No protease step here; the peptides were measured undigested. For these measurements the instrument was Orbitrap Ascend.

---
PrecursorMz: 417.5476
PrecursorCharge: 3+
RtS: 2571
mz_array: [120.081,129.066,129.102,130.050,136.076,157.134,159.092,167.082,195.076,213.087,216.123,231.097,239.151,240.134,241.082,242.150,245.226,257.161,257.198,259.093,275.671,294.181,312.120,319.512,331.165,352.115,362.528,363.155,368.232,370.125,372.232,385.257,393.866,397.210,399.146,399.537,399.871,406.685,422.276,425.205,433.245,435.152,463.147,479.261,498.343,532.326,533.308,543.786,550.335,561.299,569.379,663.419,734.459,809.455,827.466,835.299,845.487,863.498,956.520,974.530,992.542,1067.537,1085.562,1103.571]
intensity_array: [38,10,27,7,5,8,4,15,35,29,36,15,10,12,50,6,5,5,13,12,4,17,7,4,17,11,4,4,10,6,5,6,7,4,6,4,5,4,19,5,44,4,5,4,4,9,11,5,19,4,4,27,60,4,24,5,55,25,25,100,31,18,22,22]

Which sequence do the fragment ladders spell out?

The precursor's neutral mass is 1249.621 Da, given m/z 417.5476 and charge 3+.

y series (read from the C-terminus; start 19.018, water plus a proton):
y2 294.181: +275.163 = a gap (could be F + K, in either order)
y3 422.276: +128.095 = K
y4 550.335: +128.059 = Q
y5 663.419: +113.084 = L/I
y6 734.459: +71.040 = A
y7 863.498: +129.039 = E
y8 992.542: +129.044 = E
Taking the last y ion from MH+ leaves 258.09 = possibly E + E

Partial sequence: <258.09>EEALQK<275.163>. Each L may be isoleucine.

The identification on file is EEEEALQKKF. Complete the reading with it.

EE weighs 258.085, for the gap of 258.09.
KF weighs 275.163, for the gap of 275.163.
Peptide mass: 1249.619 Da (calculated).

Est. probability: 0.99
Peak identities:
mz,ion
120.081,F immonium
231.097,a2
241.082,b2-18
242.150,LQ internal
257.161,QK internal
257.198,KK internal
259.093,b2
275.671,y4^2
294.181,y2
370.125,b3-18
385.257,QKK internal
422.276,y3
498.343,LQKK internal
532.326,y4-18
533.308,y4-17
550.335,y4
561.299,y9^2
663.419,y5
734.459,y6
845.487,y7-18
863.498,y7
974.530,y8-18
992.542,y8
1067.537,b9-18
1103.571,y9-18